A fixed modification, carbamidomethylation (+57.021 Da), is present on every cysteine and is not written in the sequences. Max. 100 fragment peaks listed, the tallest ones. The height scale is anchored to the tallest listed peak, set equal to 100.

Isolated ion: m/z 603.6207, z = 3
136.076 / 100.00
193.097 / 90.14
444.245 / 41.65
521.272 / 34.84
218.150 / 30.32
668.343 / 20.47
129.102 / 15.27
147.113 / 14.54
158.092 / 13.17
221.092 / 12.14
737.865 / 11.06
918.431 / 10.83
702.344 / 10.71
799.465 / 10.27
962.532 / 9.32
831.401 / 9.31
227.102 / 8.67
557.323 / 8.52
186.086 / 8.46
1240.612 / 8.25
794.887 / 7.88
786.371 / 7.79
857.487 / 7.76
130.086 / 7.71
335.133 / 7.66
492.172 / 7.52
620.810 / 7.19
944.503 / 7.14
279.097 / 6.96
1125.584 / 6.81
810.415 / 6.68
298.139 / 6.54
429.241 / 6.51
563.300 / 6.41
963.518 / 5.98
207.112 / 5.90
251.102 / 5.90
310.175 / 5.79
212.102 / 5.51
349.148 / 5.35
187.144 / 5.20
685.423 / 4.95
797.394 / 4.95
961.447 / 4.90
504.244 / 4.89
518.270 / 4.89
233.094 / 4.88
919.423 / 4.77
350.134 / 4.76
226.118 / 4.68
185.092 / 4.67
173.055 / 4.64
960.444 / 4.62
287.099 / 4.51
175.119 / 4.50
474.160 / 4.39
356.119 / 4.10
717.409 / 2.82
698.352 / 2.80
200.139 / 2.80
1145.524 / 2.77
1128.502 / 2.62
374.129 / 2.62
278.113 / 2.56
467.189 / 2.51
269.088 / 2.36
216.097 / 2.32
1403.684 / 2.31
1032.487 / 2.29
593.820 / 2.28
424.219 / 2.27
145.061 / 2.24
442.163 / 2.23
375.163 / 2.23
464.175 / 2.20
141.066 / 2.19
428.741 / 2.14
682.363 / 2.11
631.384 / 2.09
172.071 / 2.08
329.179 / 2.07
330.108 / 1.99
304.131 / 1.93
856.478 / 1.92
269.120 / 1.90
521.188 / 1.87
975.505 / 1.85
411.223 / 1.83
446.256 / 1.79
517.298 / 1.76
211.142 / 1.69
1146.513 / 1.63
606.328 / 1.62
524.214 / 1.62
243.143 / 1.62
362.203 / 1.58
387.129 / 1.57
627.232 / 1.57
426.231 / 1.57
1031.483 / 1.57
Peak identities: y1 +K (147.113) | y2 +A (218.150) | y4 +PE (444.245) | y5 +L (557.323) | y6 +K (685.423) | y7 +N (799.465) | y8 +Y (962.532) | y9 +Y (1125.584) | y9++ (563.300) | y10 +D (1240.612) | y10++ (620.810) | y11 +Y (1403.684) | y11++ (702.344) | y12++ +A (737.865) | y13++ +N (794.887) | b2 +GY (221.092) | b3 +N (335.133) | y1-H2O (129.102) | y1-NH3 (130.086) | y2-H2O (200.139) | y3-H2O (329.179) | y4-H2O (426.231) | y13-NH3++ (786.371) | a2 (193.097) | int. NA-CO (158.092) | int. NA (186.086) | int. LP (211.142) | int. PE (227.102) | int. NK (243.143) | int. YD-CO (251.102) | int. YN (278.113) | int. YD (279.097) | int. PEA (298.139) | int. YNA (349.148) | int. AYD (350.134) | int. LPEA (411.223) | int. YDY (442.163) | int. NAYD (464.175) | Y immonium (136.076)
Sequence: GYNAYDYYNKLPEAK
Chance of being right: 99%
Elemental formula: C84H117N19O26 | Monoisotopic mass: 1807.8417 Da | Error: -0.8 ppm | Taxon: Nasonia vitripennis

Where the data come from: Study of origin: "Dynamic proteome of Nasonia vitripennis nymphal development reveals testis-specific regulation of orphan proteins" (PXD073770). This sample is of Nasonia vitripennis origin. Enzyme: trypsin. Mass spectrometer: Q Exactive HF.